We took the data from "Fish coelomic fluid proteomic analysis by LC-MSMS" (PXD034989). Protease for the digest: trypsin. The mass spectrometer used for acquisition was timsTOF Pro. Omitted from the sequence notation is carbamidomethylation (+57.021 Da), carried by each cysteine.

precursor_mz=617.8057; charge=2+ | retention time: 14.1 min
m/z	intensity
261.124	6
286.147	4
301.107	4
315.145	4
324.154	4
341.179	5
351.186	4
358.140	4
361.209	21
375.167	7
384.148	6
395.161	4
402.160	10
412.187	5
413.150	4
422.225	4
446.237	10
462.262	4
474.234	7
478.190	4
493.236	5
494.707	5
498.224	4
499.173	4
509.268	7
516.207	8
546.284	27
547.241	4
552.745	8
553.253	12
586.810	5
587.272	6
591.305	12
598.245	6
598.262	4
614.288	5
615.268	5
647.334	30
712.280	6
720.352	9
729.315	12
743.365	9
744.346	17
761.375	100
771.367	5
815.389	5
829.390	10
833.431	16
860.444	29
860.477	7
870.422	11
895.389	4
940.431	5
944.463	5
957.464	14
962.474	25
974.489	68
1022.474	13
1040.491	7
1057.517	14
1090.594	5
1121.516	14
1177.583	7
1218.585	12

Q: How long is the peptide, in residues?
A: A total of 11 residues.

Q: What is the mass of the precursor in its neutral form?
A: Using (m/z − 1.00728) × 2, the mass is 1233.597 Da.

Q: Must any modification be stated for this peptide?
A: Yes (oxidation on M2).

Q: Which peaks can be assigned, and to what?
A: y_3 +DVK at 361.21, y_5 +GQ at 546.28, y_6 +T at 647.33, y_7 +N at 761.38, y_8 +V at 860.44, y_9 +N at 974.49, y_10 +M[+15.9949] at 1121.52, b_2 +IM[+15.9949] at 261.12, b_3 +N at 375.17, b_4 +V at 474.23, y_7-H2O at 743.37, y_7-NH3 at 744.35, y_9-NH3 at 957.46, y_10-CH4SO at 1057.52, y_10-NH3^2 at 552.75, b_3-NH3 at 358.14, b_7-NH3 at 729.32, a_4 at 446.24, internal TGQD at 402.16

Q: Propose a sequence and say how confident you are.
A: IM[+15.9949]NVNTGQDVK
Probability correct: 99%

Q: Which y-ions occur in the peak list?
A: y3, y5, y6, y7, y8, y9 and y10.

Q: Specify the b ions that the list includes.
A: b2, b3 and b4.